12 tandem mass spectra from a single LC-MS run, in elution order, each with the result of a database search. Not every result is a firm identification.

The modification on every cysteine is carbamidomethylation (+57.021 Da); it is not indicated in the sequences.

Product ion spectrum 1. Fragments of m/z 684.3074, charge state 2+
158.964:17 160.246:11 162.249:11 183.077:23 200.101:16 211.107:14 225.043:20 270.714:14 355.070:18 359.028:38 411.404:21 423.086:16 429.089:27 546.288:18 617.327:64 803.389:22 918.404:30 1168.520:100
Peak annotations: 546.29 (y4), 617.33 (y5 +A), 803.39 (y7 +AD), 918.40 (y8 +D), 1168.52 (y10 +SY), 200.10 (b2 +AQ), 183.08 (b2-NH3)
Peptide call: AQSYDADAPHHR [90%]
Share of listed intensity explained: 57%
Organism: Bdellovibrio bacteriovorus

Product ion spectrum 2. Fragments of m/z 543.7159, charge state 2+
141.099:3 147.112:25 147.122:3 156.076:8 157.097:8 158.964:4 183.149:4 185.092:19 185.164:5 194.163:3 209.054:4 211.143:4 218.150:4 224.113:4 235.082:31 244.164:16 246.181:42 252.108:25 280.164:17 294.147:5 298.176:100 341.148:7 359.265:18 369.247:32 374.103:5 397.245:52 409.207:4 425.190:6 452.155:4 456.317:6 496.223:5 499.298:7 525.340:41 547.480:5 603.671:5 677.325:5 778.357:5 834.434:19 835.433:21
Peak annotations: 147.11 (y1 +K), 294.15 (y2 +M[Oxidation]), 425.19 (y3 +M), 496.22 (y4 +A), 778.36 (y7-CH4SO), 374.10 (b3-H2O)
Peptide call: EDM[Oxidation]QAAMM[Oxidation]K [85%]; else EDM[Oxidation]QAAM[Oxidation]MK [5%]
Share of listed intensity explained: 9%

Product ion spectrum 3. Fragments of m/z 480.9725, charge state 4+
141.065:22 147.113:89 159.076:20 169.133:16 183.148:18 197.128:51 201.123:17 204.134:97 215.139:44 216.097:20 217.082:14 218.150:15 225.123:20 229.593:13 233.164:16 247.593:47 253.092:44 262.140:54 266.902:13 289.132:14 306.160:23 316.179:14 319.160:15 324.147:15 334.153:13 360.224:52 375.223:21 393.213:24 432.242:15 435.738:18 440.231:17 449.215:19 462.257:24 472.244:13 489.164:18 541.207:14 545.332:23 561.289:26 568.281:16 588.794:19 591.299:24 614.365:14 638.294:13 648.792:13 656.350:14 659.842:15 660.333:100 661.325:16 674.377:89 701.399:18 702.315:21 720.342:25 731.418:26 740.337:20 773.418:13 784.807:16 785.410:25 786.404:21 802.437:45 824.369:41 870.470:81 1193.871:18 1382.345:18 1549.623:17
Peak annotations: 147.11 (y1 +K), 204.13 (y2 +G), 360.22 (y4 +GV), 660.33 (y8), 773.42 (y9 +L), 870.47 (y10 +P), 435.74 (y10 2+), 659.84 (y14 2+), 440.23 (y14 3+), 489.16 (b4), 472.24 (y5-NH3), 141.07 (b2-CH4SO), 449.22 (internal PVDH)
Peptide call: GM[Oxidation]HM[Oxidation]NPVDHPLGGGEGVGK [90%]
Share of listed intensity explained: 32%
Organism: Bdellovibrio bacteriovorus

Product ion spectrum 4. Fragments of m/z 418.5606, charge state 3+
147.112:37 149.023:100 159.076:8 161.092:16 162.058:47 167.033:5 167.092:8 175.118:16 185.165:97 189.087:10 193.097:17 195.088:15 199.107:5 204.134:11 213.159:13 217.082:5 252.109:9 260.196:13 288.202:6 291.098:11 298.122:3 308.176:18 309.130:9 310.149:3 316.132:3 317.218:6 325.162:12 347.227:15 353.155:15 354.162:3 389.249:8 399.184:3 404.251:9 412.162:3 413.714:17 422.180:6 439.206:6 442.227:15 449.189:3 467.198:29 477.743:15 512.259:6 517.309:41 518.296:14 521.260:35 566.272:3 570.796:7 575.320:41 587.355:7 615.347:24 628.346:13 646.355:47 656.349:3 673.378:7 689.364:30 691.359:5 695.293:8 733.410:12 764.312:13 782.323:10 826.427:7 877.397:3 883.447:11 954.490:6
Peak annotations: 147.11 (y1 +K), 260.20 (y2 +I), 347.23 (y3 +S), 575.32 (y5 +PM), 689.36 (y6 +N), 826.43 (y7 +H), 413.71 (y7 2+), 883.45 (y8 +G), 442.23 (y8 2+), 477.74 (y9 2+ +A), 521.26 (y10 2+ +S), 570.80 (y11 2+ +V), 213.16 (b2 +LV), 512.26 (y10-H2O 2+), 185.17 (a2), 298.12 (internal PMS-H2O), 309.13 (internal GHN), 316.13 (internal PMS), 353.16 (internal SAGH)
Peptide call: LVSAGHNPMSIK [99%]
Share of listed intensity explained: 39%
Organism: Bdellovibrio bacteriovorus

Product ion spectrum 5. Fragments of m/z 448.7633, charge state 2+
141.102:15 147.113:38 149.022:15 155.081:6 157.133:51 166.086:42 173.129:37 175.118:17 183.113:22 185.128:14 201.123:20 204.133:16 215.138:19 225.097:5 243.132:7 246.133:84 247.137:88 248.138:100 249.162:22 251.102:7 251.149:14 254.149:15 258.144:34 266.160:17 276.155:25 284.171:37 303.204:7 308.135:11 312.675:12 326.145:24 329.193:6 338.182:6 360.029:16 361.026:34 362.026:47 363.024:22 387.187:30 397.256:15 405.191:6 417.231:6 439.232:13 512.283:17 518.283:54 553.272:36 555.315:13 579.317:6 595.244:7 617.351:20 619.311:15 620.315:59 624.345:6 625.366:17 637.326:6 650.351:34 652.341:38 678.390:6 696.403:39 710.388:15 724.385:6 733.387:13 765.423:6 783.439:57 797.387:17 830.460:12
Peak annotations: 147.11 (y1 +K), 284.17 (y2 +H), 397.26 (y3 +L), 512.28 (y4 +D), 625.37 (y5 +L), 696.40 (y6 +A), 783.44 (y7 +S), 201.12 (b2 +LS), 266.16 (y2-H2O), 678.39 (y6-H2O), 765.42 (y7-H2O), 183.11 (b2-H2O), 254.15 (b3-H2O), 173.13 (a2), 387.19 (internal SALD)
Peptide call: LSALDLHK [99%]
Share of listed intensity explained: 25%
Organism: Bdellovibrio bacteriovorus

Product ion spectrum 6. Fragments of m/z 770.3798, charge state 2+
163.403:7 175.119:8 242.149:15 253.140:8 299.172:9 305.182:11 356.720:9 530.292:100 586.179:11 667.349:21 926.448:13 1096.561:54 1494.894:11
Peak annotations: 305.18 (y3 +TGK), 530.29 (y5 +PQ), 667.35 (y6 +H), 926.45 (y8 +QM), 1096.56 (y10 +GL), 242.15 (internal IQ), 299.17 (internal IQG)
Peptide call: SDIQGLQMHPQTGK [90%]
Share of listed intensity explained: 80%
Organism: Bdellovibrio bacteriovorus

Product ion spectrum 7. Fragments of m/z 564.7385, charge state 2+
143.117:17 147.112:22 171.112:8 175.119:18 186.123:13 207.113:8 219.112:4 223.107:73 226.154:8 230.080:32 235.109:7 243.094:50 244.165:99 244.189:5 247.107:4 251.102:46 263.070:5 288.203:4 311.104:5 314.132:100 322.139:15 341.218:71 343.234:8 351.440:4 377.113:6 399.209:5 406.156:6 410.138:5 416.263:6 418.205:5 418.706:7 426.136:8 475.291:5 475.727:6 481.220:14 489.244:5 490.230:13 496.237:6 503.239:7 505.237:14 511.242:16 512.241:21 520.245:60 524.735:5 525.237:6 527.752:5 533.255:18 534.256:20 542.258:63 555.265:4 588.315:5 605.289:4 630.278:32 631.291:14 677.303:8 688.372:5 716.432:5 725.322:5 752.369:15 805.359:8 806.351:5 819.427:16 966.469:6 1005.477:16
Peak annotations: 147.11 (y1 +K), 244.17 (y2 +P), 343.23 (y3 +V), 605.29 (y5 +M[Oxidation]D), 752.37 (y6 +F), 230.08 (b2 +DN), 377.11 (b3 +M[Oxidation]), 226.15 (y2-H2O)
Peptide call: DNM[Oxidation]FM[Oxidation]DVPK [99%]
Share of listed intensity explained: 18%

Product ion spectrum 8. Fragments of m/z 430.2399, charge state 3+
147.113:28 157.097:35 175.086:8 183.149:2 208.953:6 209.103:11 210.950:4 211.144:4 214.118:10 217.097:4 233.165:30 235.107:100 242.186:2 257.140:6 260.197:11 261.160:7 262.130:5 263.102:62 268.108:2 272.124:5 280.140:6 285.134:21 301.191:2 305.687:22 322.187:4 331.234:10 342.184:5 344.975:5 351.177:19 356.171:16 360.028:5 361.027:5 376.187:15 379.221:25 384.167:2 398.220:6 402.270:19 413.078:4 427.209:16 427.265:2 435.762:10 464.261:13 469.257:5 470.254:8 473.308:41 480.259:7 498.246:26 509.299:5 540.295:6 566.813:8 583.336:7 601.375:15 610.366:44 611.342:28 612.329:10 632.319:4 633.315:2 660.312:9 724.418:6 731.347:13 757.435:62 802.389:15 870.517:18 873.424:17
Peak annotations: 147.11 (y1 +K), 260.20 (y2 +L), 331.23 (y3 +A), 402.27 (y4 +A), 473.31 (y5 +A), 610.37 (y6 +H), 305.69 (y6 2+), 757.44 (y7 +F), 379.22 (y7 2+), 870.52 (y8 +I), 435.76 (y8 2+), 509.30 (y9 2+ +F), 566.81 (y10 2+ +D), 157.10 (b2 +GV), 272.12 (b3 +D), 242.19 (y2-H2O), 214.12 (internal AAA), 280.14 (internal HAA), 351.18 (internal HAAA), 356.17 (internal FHA), 376.19 (internal DFI), 398.22 (internal IFH), 427.21 (internal FHAA), 469.26 (internal IFHA)
Peptide call: GVDFIFHAAALK [99%]
Share of listed intensity explained: 47%

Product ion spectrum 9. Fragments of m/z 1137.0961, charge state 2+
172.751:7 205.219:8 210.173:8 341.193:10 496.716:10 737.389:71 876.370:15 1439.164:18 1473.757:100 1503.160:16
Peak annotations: 341.19 (y3 +HGK), 737.39 (y7), 1473.76 (y15)
Peptide call: LNTSGVDLPGGDLPSLPGIEHGK [60%]; else other [40%]

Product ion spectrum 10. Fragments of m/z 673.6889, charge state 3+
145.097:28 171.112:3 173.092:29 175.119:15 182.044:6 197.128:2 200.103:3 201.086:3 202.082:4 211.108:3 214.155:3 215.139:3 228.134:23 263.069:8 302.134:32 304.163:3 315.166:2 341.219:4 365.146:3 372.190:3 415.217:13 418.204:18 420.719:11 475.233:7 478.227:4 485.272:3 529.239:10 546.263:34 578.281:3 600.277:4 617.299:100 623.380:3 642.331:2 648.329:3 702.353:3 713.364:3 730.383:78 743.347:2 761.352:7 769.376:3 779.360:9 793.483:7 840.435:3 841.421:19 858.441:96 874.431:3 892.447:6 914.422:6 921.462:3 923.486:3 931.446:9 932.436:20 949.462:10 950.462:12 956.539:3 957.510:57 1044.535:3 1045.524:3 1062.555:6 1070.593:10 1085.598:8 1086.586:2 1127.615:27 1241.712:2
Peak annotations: 175.12 (y1 +R), 304.16 (y2 +E), 418.20 (y3 +N), 546.26 (y4 +Q), 617.30 (y5 +A), 730.38 (y6 +L), 858.44 (y7 +Q), 957.51 (y8 +V), 1070.59 (y9 +I), 1127.62 (y10 +G), 173.09 (b2 +TA), 302.13 (b3 +E), 415.22 (b4 +L), 578.28 (b5 +Y), 779.36 (b7 +SN), 892.45 (b8 +L), 949.46 (b9 +G), 1062.56 (b10 +I), 529.24 (y4-NH3), 600.28 (y5-NH3), 840.44 (y7-H2O), 841.42 (y7-NH3), 420.72 (y7-H2O 2+), 761.35 (b7-H2O), 874.43 (b8-H2O), 931.45 (b9-H2O), 932.44 (b9-NH3), 1044.54 (b10-H2O), 1045.52 (b10-NH3), 145.10 (a2), 921.46 (a9), 171.11 (internal LG), 200.10 (internal AQ), 201.09 (internal AE), 202.08 (internal SN), 228.13 (internal NL), 315.17 (internal SNL), 341.22 (internal IVQ), 365.15 (internal YSN), 372.19 (internal SNLG), 478.23 (internal LYSN), 950.46 (b9 iso1)
Peptide call: TAELYSNLGIVQLAQNER [99%]
Share of listed intensity explained: 89%
Organism: Bdellovibrio bacteriovorus

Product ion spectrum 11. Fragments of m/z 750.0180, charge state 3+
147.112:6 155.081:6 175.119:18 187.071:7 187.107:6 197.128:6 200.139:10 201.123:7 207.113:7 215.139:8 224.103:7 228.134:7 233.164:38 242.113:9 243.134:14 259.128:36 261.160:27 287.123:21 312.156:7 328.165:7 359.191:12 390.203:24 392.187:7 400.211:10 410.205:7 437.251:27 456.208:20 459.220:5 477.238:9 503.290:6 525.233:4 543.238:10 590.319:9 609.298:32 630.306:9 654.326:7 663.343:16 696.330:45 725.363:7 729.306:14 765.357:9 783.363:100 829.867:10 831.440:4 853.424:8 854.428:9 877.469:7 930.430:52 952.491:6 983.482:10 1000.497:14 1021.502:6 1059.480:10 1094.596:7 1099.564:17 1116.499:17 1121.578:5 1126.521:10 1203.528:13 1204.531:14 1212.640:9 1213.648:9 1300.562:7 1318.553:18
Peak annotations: 175.12 (y1 +R), 437.25 (y3 +YV), 609.30 (y5 +GD), 696.33 (y6 +S), 783.36 (y7 +S), 392.19 (y7 2+), 930.43 (y8 +F), 1059.48 (y9 +E), 1116.50 (y10 +G), 1203.53 (y11 +S), 1318.55 (y12 +D), 829.87 (y16 2+), 261.16 (b2 +FL), 390.20 (b3 +E), 503.29 (b4 +I), 590.32 (b5 +S), 765.36 (y7-H2O), 233.16 (a2), 155.08 (internal PG), 187.07 (internal GE), 187.11 (internal SV), 201.12 (internal IS), 215.14 (internal LE-CO), 224.10 (internal SPG-H2O), 242.11 (internal SPG), 243.13 (internal LE), 456.21 (internal PGSVD), 543.24 (internal PGSVDS), 1204.53 (y11 iso1)
Peptide call: FLEISPGSVDSGEFSSGDYVR [99%]
Share of listed intensity explained: 63%
Organism: Bdellovibrio bacteriovorus

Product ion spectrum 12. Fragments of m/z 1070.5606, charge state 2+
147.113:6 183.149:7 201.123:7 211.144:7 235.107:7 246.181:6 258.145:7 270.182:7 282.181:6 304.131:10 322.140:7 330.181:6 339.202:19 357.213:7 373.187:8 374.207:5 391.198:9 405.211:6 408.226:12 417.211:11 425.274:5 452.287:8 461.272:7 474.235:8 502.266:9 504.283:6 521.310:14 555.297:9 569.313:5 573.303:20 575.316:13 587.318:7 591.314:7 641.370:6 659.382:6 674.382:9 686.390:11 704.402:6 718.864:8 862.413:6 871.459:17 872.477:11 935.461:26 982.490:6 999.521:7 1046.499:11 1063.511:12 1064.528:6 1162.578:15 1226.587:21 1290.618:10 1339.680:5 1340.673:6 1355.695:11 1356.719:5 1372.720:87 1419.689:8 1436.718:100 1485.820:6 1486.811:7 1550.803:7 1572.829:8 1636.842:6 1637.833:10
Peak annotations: 147.11 (y1 +K), 246.18 (y2 +V), 461.27 (y4 +SQ), 575.32 (y5 +N), 674.38 (y6 +V), 935.46 (y9 +GGM[Oxidation]), 1063.51 (y10 +Q), 1226.59 (y11 +Y), 1339.68 (y12 +I), 1436.72 (y13 +P), 718.86 (y13 2+), 1636.84 (y15 +SL), 270.18 (b3 +VGL), 357.21 (b4 +S), 504.28 (b5 +F), 591.31 (b6 +S), 704.40 (b7 +L), 871.46 (y9-CH4SO), 999.52 (y10-CH4SO), 1046.50 (y10-NH3), 1162.58 (y11-CH4SO), 1372.72 (y13-CH4SO), 1419.69 (y13-NH3), 1572.83 (y15-CH4SO), 339.20 (b4-H2O), 573.30 (b6-H2O), 686.39 (b7-H2O), 183.15 (internal LP-CO), 201.12 (internal LS), 211.14 (internal LP), 235.11 (internal SF), 258.15 (internal GLS), 304.13 (internal GM[Oxidation]V), 322.14 (internal SFS), 374.21 (internal PIY), 405.21 (internal IYQ), 502.27 (internal PIYQ), 1340.67 (y12 iso1), 1637.83 (y15 iso1)
Peptide call: VGLSFSLPIYQGGM[Oxidation]VNSQVK [99%]
Share of listed intensity explained: 73%
Organism: Escherichia coli

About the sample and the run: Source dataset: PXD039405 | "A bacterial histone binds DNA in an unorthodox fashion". Digestion enzyme: trypsin. Fragmented using HCD.